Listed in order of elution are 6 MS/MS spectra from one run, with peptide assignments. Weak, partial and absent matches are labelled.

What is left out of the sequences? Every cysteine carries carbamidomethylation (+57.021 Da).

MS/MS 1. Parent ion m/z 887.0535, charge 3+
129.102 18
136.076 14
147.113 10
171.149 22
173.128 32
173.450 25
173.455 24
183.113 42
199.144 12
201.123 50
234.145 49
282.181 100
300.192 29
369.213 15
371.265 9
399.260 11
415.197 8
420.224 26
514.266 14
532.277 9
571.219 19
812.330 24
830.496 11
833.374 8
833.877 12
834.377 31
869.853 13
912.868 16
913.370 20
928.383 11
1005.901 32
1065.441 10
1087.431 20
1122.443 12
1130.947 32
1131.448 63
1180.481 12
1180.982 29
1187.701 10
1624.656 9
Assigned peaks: no ion series assigned
Proposed sequence: no reliable match

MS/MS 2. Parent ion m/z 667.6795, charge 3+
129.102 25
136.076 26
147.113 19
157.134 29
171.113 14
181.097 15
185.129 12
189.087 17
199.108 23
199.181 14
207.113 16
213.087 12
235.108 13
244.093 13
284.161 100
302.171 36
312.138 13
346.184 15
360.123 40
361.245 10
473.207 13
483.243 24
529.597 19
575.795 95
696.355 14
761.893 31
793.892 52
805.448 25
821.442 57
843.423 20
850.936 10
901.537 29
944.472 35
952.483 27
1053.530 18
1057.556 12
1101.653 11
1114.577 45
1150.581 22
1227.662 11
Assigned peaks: no ion series assigned
Proposed sequence: no confident match

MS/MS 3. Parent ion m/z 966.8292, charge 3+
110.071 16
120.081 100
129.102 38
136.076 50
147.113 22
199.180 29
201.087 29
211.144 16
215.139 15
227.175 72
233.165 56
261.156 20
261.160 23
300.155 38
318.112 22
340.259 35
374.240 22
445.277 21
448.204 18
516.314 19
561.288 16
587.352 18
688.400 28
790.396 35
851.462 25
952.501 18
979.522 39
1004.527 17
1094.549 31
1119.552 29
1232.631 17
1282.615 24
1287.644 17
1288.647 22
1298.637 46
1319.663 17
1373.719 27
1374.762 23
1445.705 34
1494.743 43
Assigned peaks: no ion series assigned
Proposed sequence: no reliable match
Seems to contain ions of: FLSSPIIDKESGEVLYDTLTQLDEGK, 3+, precursor 966.49. Ions: 147.11 y1, 261.16 b2, 448.20 y4, 561.29 y5, 790.40 y7, 1004.53 y9, 1119.55 y10, 1282.62 y11

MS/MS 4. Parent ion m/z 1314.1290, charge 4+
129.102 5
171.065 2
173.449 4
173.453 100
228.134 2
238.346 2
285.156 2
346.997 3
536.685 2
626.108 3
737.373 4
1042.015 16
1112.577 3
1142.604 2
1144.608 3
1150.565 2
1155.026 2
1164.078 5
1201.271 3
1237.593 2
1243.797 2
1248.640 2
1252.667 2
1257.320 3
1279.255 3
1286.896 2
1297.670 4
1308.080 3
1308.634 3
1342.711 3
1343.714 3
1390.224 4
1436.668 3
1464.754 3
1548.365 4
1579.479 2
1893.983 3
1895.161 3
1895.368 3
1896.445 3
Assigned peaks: no ion series assigned
Proposed sequence: none found

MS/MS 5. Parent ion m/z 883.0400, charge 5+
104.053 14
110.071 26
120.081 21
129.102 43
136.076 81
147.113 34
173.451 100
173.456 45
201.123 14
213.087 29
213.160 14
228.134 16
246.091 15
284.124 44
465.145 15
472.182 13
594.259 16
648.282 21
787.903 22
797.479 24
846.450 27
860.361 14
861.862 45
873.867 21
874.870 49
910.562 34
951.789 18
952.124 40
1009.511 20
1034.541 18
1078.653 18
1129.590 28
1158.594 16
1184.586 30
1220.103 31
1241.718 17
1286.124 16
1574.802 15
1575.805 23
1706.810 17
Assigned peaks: no ion series assigned
Proposed sequence: not identified

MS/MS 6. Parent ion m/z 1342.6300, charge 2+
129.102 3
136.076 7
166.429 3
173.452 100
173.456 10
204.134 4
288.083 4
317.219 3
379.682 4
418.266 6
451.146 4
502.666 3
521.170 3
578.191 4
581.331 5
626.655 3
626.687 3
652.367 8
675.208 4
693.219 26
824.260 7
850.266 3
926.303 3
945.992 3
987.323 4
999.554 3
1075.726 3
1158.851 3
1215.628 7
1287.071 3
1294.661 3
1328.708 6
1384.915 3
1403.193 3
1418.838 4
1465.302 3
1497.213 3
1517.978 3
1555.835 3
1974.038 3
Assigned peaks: no ion series assigned
Proposed sequence: unknown

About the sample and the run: Organisms in this study: Sulfurospirillum multivorans and Sulfurospirillum cavolei NBRC 109482. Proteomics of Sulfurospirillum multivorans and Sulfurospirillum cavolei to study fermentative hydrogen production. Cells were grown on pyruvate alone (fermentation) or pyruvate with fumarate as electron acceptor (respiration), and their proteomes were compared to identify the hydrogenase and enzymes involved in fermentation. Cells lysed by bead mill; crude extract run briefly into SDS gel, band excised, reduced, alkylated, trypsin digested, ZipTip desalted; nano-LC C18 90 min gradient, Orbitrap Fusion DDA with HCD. Experimental condition: material: cells; extract: crude extract, short SDS gel cleanup. Digested with trypsin. The mass spectrometer used was Orbitrap Fusion, with HCD as the fragmentation method.